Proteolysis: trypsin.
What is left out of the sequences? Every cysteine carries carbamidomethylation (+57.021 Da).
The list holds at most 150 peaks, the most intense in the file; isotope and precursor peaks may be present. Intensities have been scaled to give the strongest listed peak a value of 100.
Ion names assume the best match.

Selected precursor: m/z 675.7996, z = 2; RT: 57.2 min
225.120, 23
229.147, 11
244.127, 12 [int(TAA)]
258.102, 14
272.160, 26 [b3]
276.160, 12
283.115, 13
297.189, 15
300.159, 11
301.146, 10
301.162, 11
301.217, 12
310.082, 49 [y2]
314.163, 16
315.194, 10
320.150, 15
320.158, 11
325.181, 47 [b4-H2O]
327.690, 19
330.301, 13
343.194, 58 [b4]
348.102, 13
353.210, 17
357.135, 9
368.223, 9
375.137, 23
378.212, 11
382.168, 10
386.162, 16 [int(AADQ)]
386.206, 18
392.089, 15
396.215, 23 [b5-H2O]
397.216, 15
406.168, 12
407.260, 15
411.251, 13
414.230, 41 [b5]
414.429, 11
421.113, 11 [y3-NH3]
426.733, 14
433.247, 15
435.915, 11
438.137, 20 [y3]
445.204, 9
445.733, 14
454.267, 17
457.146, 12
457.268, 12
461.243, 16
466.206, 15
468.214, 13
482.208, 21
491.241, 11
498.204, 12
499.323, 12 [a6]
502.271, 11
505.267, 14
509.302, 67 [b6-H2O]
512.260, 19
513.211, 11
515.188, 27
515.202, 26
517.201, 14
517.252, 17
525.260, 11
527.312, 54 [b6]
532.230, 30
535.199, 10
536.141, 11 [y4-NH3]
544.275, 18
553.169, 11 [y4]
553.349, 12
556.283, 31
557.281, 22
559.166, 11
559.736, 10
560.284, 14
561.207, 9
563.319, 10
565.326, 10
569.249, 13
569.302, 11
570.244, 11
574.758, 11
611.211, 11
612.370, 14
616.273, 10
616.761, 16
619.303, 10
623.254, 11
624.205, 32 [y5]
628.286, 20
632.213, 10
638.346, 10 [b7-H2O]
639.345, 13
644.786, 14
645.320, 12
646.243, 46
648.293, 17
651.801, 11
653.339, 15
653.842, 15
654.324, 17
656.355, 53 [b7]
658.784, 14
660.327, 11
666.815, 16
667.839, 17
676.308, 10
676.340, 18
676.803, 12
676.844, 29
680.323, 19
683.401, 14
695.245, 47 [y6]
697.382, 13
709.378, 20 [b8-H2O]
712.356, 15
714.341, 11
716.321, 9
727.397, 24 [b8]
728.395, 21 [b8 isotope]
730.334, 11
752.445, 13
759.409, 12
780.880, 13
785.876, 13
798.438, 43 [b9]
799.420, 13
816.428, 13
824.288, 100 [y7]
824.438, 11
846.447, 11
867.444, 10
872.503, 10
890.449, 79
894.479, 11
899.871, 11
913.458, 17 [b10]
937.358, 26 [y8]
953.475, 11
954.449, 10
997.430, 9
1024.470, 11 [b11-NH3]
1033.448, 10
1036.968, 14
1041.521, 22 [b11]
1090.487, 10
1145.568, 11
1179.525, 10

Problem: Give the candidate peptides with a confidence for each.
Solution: GLTAAIEAADQMC
Reliability: 99%

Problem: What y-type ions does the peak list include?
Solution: y2, y3, y4, y5, y6, y7 and y8.

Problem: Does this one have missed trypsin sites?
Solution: None were missed.